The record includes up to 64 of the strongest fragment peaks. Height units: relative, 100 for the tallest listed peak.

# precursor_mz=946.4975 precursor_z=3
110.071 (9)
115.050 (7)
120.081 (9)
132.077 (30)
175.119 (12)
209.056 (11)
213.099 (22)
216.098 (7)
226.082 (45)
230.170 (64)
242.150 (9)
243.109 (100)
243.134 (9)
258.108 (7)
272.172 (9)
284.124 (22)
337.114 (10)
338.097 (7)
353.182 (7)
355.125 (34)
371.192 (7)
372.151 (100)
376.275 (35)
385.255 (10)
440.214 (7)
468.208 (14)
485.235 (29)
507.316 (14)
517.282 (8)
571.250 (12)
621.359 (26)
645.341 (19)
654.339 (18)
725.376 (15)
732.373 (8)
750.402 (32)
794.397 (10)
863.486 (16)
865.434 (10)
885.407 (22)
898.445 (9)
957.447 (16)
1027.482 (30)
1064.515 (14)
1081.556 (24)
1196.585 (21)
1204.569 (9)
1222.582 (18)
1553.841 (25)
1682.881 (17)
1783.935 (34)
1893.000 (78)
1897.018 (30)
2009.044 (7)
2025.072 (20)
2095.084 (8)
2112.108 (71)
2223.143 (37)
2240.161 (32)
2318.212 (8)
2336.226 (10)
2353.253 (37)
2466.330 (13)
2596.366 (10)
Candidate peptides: {"NQELLQSQLTEK[TMT6plex]DSMIENMK[TMT6plex]": "almost certain, 99%"}
Mods: a TMT 6/10/11-plex tag on K12 and a TMT 6/10/11-plex tag on K20
Elemental formula: C114[13C]8H207N29[15N]2O41S2
Monoisotopic mass: 2836.4716 Da
Error: -0.3 ppm
Share of listed intensity explained: 66%
Backbone bonds with an ion: 17 of 19
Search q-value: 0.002
Protein match: General vesicular transport factor p115 (USO1, O60763)
Residues whose order the peaks leave open: N1-Q2, S14-M15
Explained peaks:
372.15,b3+
243.11,b2+
2112.11,y14+
230.17,tag ion
226.08,b2-NH3+
2223.14,y15-NH3+
2353.25,y16+
376.28,y1+
355.13,b3-NH3+
1783.94,y11+
750.40,y4+
2240.16,y15+
1897.02,y12+
485.24,b4+
621.36,y3+
1553.84,y9+
1081.56,y7+
1196.59,y8+
2025.07,y13+
1682.88,y10+
863.49,y5+
507.32,y2+
468.21,b4-NH3+
2466.33,y17+
2336.23,y16-NH3+
242.15,int(LQ)
243.13,int(EL)
2095.08,y14-NH3+
371.19,int(QEL)
216.10,int(QS)
353.18,int(QEL-H2O)
258.11,int(QE)

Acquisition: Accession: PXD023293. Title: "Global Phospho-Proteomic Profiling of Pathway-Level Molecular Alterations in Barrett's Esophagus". This one is from Homo sapiens. Experimental condition: material: esophageal biopsy; multiplexed: Barrett's esophagus, paired adjacent normal and non-Barrett's control biopsies. Proteolytic enzyme: trypsin. Spectrometer: Q Exactive HF-X. These are deconvoluted peaks, so an ion of higher charge, the precursor included, can appear at its 1+ m/z.